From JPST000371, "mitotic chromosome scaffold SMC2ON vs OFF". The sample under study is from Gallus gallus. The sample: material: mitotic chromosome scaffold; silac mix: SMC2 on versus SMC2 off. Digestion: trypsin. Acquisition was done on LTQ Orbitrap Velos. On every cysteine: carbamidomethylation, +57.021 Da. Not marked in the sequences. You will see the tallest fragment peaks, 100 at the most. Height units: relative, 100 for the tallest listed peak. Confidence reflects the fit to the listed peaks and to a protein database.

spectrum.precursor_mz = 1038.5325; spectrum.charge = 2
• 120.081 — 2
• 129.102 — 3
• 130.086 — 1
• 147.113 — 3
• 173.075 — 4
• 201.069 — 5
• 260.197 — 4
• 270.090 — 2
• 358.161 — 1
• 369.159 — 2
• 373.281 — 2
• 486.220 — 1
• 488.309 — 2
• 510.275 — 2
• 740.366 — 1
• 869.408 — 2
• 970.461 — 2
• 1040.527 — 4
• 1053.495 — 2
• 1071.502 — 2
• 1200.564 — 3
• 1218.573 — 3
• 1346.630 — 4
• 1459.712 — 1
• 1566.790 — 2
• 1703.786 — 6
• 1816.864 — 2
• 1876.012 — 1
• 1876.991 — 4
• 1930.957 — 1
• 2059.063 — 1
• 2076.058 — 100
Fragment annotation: nothing assigned
Sequences that fit: unassigned
Neutral mass: 2075.050 Da